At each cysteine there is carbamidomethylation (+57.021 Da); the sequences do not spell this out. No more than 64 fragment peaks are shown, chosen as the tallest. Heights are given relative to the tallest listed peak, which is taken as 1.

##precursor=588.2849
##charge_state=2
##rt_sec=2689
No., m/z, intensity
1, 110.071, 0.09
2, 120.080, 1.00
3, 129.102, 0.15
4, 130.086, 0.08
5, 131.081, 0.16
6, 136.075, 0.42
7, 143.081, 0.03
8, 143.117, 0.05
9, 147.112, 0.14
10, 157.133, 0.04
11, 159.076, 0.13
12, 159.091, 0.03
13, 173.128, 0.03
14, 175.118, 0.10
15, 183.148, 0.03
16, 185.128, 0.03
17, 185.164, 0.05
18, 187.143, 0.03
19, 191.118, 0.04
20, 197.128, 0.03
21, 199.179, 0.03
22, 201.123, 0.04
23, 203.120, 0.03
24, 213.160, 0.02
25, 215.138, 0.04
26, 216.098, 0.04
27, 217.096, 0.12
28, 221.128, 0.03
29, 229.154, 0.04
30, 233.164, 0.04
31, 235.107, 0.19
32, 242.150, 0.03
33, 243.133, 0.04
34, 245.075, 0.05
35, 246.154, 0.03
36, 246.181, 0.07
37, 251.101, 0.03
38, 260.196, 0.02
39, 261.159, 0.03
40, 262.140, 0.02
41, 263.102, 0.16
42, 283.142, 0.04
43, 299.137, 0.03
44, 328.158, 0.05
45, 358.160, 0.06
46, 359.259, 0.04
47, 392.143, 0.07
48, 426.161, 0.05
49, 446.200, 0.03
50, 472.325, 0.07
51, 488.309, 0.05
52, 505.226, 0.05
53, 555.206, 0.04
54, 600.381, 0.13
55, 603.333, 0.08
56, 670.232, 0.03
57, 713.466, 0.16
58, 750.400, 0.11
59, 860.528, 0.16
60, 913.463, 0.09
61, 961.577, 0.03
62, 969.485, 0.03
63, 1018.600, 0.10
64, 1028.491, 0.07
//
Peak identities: 120.08 (imm F); 129.10 (y1-H2O); 130.09 (y1-NH3); 136.08 (imm Y); 147.11 (y1); 185.16 (internal LV-CO); 213.16 (internal LV); 215.14 (internal EL-CO); 229.15 (y2-NH3); 235.11 (a2); 243.13 (internal EL); 245.08 (internal DE); 246.18 (y2); 263.10 (b2); 358.16 (internal DEL); 359.26 (y3); 392.14 (internal FDE); 426.16 (b3); 488.31 (y4); 505.23 (internal FDEL); 555.21 (internal YFDE); 603.33 (y5); 750.40 (y6); 913.46 (y7); 1028.49 (y8)
Best match: FDYFDELVK
Probability correct: 0.99
Also possible: -
Modified residues: none | Formula: C57H78N10O17 | Calculated mass: 1174.5546 Da | Observed mass: 1174.555 Da

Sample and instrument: For digestion, trypsin was used. Fragmentation was carried out by HCD, with Orbitrap Exploris 480 as the instrument.